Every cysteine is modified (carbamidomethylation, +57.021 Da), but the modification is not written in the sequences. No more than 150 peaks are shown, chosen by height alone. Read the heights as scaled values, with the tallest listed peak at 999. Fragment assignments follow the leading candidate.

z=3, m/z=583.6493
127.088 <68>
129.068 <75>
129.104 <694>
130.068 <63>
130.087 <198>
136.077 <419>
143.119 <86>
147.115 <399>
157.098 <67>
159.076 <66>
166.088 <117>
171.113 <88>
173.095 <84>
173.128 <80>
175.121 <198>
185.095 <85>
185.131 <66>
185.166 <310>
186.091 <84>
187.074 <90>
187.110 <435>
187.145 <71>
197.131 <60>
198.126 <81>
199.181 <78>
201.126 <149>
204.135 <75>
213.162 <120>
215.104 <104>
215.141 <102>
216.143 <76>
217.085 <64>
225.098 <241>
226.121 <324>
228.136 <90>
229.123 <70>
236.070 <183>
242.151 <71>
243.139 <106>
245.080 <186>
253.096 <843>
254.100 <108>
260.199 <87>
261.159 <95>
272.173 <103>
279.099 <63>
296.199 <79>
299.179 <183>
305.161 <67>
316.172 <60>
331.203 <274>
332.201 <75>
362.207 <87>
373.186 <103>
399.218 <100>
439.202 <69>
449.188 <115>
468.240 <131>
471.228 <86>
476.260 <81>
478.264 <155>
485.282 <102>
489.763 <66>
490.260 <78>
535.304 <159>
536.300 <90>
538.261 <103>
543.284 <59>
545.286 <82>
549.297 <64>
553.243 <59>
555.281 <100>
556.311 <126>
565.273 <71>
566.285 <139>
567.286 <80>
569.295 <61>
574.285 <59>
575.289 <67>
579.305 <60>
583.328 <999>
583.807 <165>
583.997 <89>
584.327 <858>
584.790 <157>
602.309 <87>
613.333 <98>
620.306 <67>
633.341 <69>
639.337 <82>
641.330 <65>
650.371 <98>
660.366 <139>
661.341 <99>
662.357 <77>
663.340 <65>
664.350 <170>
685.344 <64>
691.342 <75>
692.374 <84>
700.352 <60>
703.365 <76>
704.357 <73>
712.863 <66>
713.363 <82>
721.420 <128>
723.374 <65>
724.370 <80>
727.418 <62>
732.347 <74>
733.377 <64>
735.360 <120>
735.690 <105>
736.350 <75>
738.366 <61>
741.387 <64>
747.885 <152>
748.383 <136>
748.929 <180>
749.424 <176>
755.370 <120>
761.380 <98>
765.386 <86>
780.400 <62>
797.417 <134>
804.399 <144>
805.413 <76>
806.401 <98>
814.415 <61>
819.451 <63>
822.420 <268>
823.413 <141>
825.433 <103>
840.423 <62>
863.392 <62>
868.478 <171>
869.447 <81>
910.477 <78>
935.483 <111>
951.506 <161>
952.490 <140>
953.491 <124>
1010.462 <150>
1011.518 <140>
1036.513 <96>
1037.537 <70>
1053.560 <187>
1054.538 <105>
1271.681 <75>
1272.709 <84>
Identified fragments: y1 +K at 147.115, y2 +N at 261.159, y3 +T at 362.207, y6 +NLA at 660.366, y7 +H at 797.417, y7++ at 399.218, y13++ at 748.929, b2 +DH at 253.096, b6 at 738.366, b8 +TL at 952.490, b9++ +H at 545.286, b10++ +N at 602.309, y1-H2O at 129.104, y1-NH3 at 130.087, y3-NH3++ at 173.095, y7-NH3 at 780.400, b8-NH3 at 935.483, b8-NH3++ at 468.240, a2 at 225.098, b2 iso1 at 254.100, y13++ iso1 at 749.424, b8 iso1 at 953.491
Best candidate: DHPQFLTLHNLATNK
Est. probability: 99%
Theoretical neutral mass: 1747.9006 Da
Error: +14.6 ppm
Explained intensity: 22%
Cleavages seen: 8 of 14
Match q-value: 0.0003
Protein: FAST kinase domain-containing protein 1, mitochondrial (FASTKD1, Q53R41)
Protein positions: 94-108
Species: Homo sapiens
Measured neutral mass: 1747.926 Da
Order not fixed by the main ion series: D1-H2, P3-L6, T7-L8, L11-A12

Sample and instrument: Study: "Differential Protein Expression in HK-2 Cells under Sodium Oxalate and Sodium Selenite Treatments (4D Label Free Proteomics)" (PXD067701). The sample comes from Homo sapiens. Sample details: strain: HK-2; material: cells. Protease: trypsin. Precursors were fragmented using HCD; instrument: Q Exactive.